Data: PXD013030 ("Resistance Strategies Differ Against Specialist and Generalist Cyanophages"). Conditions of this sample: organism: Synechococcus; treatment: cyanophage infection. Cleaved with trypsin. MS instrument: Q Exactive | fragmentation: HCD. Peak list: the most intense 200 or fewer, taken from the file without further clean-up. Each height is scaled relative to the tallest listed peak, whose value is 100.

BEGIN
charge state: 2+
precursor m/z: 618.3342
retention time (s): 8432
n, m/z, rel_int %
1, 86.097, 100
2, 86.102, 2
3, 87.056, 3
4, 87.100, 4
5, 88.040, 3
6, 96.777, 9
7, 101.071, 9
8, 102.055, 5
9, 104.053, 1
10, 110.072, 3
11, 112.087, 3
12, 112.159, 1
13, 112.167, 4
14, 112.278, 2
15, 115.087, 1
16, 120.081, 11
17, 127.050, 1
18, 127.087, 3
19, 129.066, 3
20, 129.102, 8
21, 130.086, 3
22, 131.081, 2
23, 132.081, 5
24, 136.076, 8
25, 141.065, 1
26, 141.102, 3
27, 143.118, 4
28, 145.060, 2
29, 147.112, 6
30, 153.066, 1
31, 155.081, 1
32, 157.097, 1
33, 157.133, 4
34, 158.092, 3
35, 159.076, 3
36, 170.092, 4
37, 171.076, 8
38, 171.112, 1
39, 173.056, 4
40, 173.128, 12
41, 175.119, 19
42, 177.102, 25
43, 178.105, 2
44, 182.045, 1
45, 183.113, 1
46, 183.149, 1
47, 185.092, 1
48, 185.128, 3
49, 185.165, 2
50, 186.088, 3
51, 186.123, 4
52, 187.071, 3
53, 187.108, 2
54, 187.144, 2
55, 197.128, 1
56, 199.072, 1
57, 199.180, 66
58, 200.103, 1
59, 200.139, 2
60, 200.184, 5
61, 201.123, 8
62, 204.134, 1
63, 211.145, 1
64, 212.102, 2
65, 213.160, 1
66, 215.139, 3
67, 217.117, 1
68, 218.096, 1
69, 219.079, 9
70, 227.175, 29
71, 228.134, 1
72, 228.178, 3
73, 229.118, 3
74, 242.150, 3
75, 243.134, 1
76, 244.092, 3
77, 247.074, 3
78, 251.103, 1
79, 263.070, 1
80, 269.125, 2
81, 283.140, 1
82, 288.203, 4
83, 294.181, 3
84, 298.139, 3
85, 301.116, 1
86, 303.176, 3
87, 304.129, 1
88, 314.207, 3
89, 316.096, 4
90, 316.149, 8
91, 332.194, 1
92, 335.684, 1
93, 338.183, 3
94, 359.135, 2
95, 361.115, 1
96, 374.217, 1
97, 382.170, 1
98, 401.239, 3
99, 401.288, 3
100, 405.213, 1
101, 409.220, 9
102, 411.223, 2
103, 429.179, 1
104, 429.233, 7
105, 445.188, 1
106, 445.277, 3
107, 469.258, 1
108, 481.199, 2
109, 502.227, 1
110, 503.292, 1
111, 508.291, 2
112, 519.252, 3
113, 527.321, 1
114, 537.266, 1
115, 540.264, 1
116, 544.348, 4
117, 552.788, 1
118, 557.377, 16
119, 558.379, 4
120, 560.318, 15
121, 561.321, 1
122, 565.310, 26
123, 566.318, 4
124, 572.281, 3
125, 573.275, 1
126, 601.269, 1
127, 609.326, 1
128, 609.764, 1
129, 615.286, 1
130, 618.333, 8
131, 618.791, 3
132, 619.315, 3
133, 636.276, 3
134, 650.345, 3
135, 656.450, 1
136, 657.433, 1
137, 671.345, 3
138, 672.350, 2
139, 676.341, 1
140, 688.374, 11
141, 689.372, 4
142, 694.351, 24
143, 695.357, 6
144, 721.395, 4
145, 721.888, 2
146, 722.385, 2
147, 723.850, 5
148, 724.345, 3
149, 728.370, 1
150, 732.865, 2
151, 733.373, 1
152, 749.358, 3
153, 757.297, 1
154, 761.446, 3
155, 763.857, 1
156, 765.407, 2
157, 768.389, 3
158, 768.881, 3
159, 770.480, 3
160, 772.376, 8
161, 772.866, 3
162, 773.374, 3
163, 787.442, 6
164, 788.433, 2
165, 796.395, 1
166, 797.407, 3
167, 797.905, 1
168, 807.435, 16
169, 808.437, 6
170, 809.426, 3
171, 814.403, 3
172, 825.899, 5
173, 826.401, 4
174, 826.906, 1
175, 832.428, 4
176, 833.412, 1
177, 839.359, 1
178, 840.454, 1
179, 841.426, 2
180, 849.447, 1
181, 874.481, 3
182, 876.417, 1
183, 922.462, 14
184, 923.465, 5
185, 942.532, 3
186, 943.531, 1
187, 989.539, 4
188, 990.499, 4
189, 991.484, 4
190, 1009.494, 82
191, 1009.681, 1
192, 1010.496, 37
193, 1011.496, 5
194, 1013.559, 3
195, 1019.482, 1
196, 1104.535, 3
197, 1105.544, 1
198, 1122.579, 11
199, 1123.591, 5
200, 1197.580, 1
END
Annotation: y1 +R 175.12, y2 +Y 338.18, y3 +A 409.22, y4 +V 508.29, y5 +G 565.31, y6 +E 694.35, y7 +L 807.44, y8 +D 922.46, y9 +S 1009.49, y10 +L 1122.58, b2 +IL 227.18, b3 +S 314.21, b4 +D 429.23, y1-NH3 158.09, y6-H2O 676.34, y9-H2O 991.48, y10-H2O²⁺ 552.79, b4-H2O 411.22, a2 199.18, a4 401.24, prec-H2O²⁺ 609.33, prec²⁺ 618.33, internal-GV-CO 129.10, internal-VA-CO 143.12, internal-GV 157.10, internal-EG-CO 159.08, internal-VA 171.11, internal-LS-CO 173.13, internal-LS-H2O 183.11, internal-EG 187.07, internal-LS 201.12, internal-LE-CO 215.14, internal-GVA 228.13, internal-DL 229.12, internal-LE 243.13, internal-LSD-H2O 298.14, internal-LSD 316.15, immonium L/I 86.10, immonium D 88.04, immonium E 102.06, immonium R-NH3 112.09, immonium Y 136.08, immonium L/I 13C 87.10, a2 13C 200.18, b2 13C 228.18, y5 13C 566.32, y6 13C 695.36, y7 13C 808.44, y8 13C 923.47, y9 13C 1010.50, y9 13C2 1011.50, y10 13C 1123.59
Assignment: ILSDLEGVAYR
Confidence in the match: almost certain
Chemical formula: C55H90N14O18
Matched intensity: 58%
Peptide ends: one end was not made by the enzyme